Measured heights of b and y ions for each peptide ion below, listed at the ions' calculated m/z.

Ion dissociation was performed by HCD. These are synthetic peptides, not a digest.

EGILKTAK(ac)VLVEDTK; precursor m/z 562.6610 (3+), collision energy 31
147.113;0.110 y1
187.071;0.110 b2
248.160;0.500 y2
296.153;0.020 y5^2+
300.155;0.090 b3
352.695;0.030 y6^2+
363.187;0.160 y3
413.239;0.090 b4
442.266;0.070 b8^2+
487.282;0.030 y8^2+
492.230;0.430 y4
591.298;0.810 y5
637.372;0.290 y11^2+
693.914;0.210 y12^2+
704.383;1.000 y6
778.967;0.070 y14^2+
803.451;0.510 y7
883.525;0.090 b8
973.556;0.040 y8
982.593;0.080 b9
1044.594;0.070 y9
1145.641;0.110 y10

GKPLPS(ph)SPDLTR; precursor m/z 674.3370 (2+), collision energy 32
175.119;0.290 y1
186.124;0.280 b2
283.176;0.050 b3
389.251;0.160 y3
396.261;0.140 b4
476.710;1.000 y8^2+
504.278;0.090 y4
533.252;0.120 y9^2+
581.779;0.370 y10^2+
601.330;0.510 y5
952.414;0.830 y8
1162.550;0.170 y10

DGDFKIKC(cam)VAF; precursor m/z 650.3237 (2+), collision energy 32
166.086;0.640 y1
173.056;0.330 b2
237.123;0.560 y2
288.083;1.000 b3
336.192;0.020 y3
402.716;0.030 b7^2+
433.252;0.060 y7^2+
435.151;0.210 b4
482.731;0.410 b8^2+
506.786;0.170 y8^2+
532.266;0.270 b9^2+
563.246;0.130 b5
564.299;0.040 y9^2+
567.784;0.230 b10^2+
592.810;0.130 y10^2+
624.317;0.220 y5
676.330;0.440 b6
737.401;0.180 y6
804.425;0.120 b7
865.496;0.140 y7
964.456;0.070 b8
1012.565;0.040 y8
1063.524;0.110 b9
1134.561;0.040 b10

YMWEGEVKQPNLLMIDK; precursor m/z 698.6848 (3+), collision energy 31
147.113;0.191 y1
262.140;0.368 y2
295.111;0.382 b2
375.224;0.250 y3
472.268;0.147 y8^2+
481.190;0.118 b3
506.264;0.309 y4
536.297;0.015 y9^2+
610.233;0.088 b4
619.348;0.191 y5
649.879;0.132 y11^2+
714.400;0.029 y12^2+
732.432;0.103 y6
738.353;0.015 b12^2+
742.911;0.544 y13^2+
807.432;0.427 y14^2+
846.475;0.059 y7
900.472;0.824 y15^2+
916.957;0.059 b15^2+
943.528;1.000 y8
965.992;0.147 y16^2+
1071.587;0.250 y9
1151.519;0.015 b9
1199.682;0.177 y10
1298.750;0.074 y11
1484.814;0.015 y13

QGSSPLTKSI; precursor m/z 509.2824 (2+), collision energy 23
132.102;0.170 y1
186.087;0.150 b2
219.134;0.370 y2
273.119;0.070 b3
329.710;0.520 y6^2+
347.229;0.280 y3
360.151;0.100 b4
373.226;0.100 y7^2+
400.219;0.040 b8^2+
416.742;0.050 y8^2+
443.735;0.260 b9^2+
448.277;0.380 y4
561.361;0.110 y5
570.288;0.060 b6
658.413;1.000 y6
671.336;0.080 b7
745.445;0.170 y7
799.431;0.110 b8
832.477;0.160 y8
886.463;0.040 b9
889.499;0.130 y9

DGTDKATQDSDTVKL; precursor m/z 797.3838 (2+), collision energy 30
173.056;0.050 b2
260.197;1.000 y2
274.103;0.080 b3
359.265;0.090 y3
389.130;0.130 b4
460.313;0.150 y4
466.701;0.020 b9^2+
517.225;0.100 b5
567.731;0.060 b11^2+
575.340;0.040 y5
588.262;0.270 b6
603.322;0.170 y11^2+
618.255;0.180 b12^2+
660.836;0.080 y12^2+
662.372;0.160 y6
689.310;0.100 b7
711.360;0.050 y13^2+
731.836;0.050 b14^2+
739.870;0.420 y14^2+
777.399;0.090 y7
817.369;0.120 b8
905.457;0.100 y8
932.396;0.190 b9
1006.505;0.260 y9
1019.428;0.060 b10
1077.542;0.330 y10
1134.455;0.160 b11
1205.637;0.040 y11
1235.502;0.170 b12
1334.571;0.260 b13

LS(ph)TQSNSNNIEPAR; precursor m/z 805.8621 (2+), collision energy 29
175.119;0.080 y1
246.156;0.030 y2
281.090;0.020 b2
343.209;1.000 y3
472.251;0.540 y4
510.196;0.040 b4
551.268;0.020 y10^2+
585.336;0.110 y5
615.297;0.030 y11^2+
665.821;0.020 y12^2+
699.378;0.130 y6
711.271;0.020 b6
813.421;0.150 y7
900.453;0.280 y8
1014.496;0.230 y9
1101.528;0.430 y10
1229.587;0.080 y11
1330.635;0.020 y12

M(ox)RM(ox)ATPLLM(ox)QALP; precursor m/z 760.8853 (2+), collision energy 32
116.071;0.300 y1
229.155;0.220 y2
304.144;0.030 b2
360.662;0.050 b6^2+
417.204;0.200 b7^2+
451.179;0.010 b3
473.746;0.740 b8^2+
522.216;0.080 b4
547.264;0.940 b9^2+
611.293;0.490 b10^2+
623.264;0.770 b5
646.812;1.000 b11^2+
703.354;0.020 b12^2+
833.401;0.600 b7
946.485;0.760 b8
1093.520;0.300 b9
1221.579;0.030 b10
1292.616;0.080 b11
1405.700;0.020 b12